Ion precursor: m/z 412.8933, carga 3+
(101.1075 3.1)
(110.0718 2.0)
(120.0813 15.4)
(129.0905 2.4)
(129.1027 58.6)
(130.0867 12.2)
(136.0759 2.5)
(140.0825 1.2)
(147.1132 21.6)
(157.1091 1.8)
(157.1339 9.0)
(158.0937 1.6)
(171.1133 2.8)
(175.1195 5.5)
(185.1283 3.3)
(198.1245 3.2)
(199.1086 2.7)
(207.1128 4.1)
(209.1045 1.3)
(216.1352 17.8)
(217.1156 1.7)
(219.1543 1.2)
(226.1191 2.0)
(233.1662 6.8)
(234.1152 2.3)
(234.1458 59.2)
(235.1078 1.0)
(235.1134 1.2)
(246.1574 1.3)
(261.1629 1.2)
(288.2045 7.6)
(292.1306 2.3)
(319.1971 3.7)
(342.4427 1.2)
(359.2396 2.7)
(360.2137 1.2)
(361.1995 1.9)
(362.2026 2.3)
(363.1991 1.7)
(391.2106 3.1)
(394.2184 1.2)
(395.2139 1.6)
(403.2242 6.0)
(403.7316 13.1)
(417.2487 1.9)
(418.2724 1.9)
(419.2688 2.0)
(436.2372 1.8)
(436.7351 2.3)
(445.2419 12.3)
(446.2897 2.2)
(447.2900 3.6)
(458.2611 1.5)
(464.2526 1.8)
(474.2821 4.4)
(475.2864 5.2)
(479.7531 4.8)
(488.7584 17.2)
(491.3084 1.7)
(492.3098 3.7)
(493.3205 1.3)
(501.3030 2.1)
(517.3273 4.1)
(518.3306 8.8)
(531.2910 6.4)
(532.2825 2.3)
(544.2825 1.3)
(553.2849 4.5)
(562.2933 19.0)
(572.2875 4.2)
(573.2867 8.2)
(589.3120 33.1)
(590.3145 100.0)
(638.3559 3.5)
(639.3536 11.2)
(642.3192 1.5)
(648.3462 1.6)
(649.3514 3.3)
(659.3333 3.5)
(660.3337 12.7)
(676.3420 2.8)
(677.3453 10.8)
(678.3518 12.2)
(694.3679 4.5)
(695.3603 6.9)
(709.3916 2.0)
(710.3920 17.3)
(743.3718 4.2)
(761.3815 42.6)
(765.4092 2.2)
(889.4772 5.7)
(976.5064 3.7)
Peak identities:
m/z 175.1195: y1 +R
m/z 288.2045: y2 +I
m/z 417.2487: y3 +E
m/z 531.2910: y4 +N
m/z 660.3337: y5 +E
m/z 761.3815: y6 +T
m/z 889.4772: y7 +K
m/z 445.2419: y7²⁺
m/z 976.5064: y8 +S
m/z 488.7584: y8²⁺
m/z 562.2933: y9²⁺ +F
m/z 261.1629: b2 +IF
m/z 157.1091: y1-H2O
m/z 158.0937: y1-NH3
m/z 642.3192: y5-H2O
m/z 743.3718: y6-H2O
m/z 436.2372: y7-H2O²⁺
m/z 479.7531: y8-H2O²⁺
m/z 553.2849: y9-H2O²⁺
m/z 233.1662: a2
m/z 464.2526: internal FSKT
m/z 101.1075: K immonium
m/z 120.0813: F immonium
Interpretation: IFSKTENEIR
Confidence: 0.99
Chemical formula: C54H89N15O18; Calculated mass: 1235.6510 Da; Intensity explained: 26%; Backbone bonds with an ion: 9 of 9; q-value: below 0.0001; Protein match: Carbamoyl phosphate synthase large chain (carB, Q6LYH8); Precursor neutral mass: 1235.658 Da
Another precursor seems to contribute: RFGLDSK, 2+, precursor 411.73. Ions: y1 147.1132, y2 234.1458, b3 361.1995, b4 474.2821, b5 589.3120, b6 676.3420

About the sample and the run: The study covers Nitratidesulfovibrio vulgaris str. Hildenborough and Methanococcus maripaludis S2. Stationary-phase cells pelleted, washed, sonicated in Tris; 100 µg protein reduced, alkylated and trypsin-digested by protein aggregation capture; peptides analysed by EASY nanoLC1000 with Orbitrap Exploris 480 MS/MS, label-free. The sample: material: whole cells; medium: CCMA medium, anaerobic, 37 °C; time: stationary phase. For digestion, trypsin was used. MS instrument: Orbitrap Exploris 480 | fragmentation: HCD.